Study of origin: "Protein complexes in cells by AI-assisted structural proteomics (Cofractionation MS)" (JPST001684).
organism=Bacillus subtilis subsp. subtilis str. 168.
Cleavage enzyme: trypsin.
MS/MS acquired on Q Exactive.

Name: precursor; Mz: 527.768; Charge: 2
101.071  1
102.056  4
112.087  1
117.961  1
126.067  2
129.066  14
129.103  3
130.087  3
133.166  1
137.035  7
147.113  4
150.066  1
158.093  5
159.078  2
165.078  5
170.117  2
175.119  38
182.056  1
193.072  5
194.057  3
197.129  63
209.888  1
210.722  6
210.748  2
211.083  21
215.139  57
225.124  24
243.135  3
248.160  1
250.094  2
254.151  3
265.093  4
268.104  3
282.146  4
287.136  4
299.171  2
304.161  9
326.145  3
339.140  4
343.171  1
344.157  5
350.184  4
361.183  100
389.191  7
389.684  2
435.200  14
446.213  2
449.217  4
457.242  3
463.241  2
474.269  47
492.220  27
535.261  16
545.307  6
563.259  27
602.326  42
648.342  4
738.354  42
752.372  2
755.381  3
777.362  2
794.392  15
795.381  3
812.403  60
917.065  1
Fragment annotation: y1+ at 175.119 | y2+ at 304.161 | y3+ at 361.183 | y4+ at 474.269 | y5+ at 545.307 | y6+ at 602.326 | y7+ at 755.381 | y8+ at 812.403 | y9++ at 463.241 | b2+ at 243.135 | y1-NH3+ at 158.093 | y2-NH3+ at 287.136 | y3-H2O+ at 343.171 | y3-NH3+ at 344.157 | y4-NH3+ at 457.242 | y7-NH3+ at 738.354 | y8-H2O+ at 794.392 | y8-NH3+ at 795.381 | b2-H2O+ at 225.124 | b3-H2O+ at 282.146 | b4-H2O+ at 435.200 | b5-H2O+ at 492.220 | b6-H2O+ at 563.259 | a1+ at 102.056 | a2+ at 215.139 | internal-GA-CO at 101.071 | internal-GA at 129.066 | internal-GH[+15.9949] at 211.083 | internal-GH[+15.9949]G at 268.104 | internal-GALG at 299.171 | internal-GH[+15.9949]GA at 339.140 | R-NH3 immonium at 112.087
Sequence: EIGH[+15.9949]GALGER - good, 90%
Mods: oxidation on H4
Share of listed intensity explained: 78%
Organism: Bacillus subtilis
Measured neutral mass: 1053.521 Da
Residues the ladder does not order: none